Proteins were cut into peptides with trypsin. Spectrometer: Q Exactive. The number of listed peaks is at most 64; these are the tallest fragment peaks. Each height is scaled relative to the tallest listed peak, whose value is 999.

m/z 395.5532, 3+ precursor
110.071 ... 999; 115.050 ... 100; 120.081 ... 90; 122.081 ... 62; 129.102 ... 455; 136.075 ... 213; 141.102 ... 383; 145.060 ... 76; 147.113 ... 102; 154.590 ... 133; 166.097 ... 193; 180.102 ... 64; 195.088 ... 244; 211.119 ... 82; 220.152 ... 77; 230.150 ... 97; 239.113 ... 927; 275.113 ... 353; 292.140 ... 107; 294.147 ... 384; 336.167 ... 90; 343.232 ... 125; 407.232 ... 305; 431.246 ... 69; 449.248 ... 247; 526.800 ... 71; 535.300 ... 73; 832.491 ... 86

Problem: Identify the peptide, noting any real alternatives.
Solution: HTPLSK(gg)LM(ox)K, secure, 99%

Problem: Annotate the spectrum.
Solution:
imm. H	110.07
b_2	239.11
y_1-H2O	129.10
y_2	294.15
y_3	407.23
b_4	449.25
y_3-CH4SO	343.23
y_1	147.11
y_2-CH4SO	230.15
b_3	336.17
a_2	211.12
b_4-H2O	431.25

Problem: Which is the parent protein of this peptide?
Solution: Small ubiquitin-related modifier 3 (SUMO3, P55854), residues 36 to 44; the same sequence is also encoded elsewhere (other genes: 1).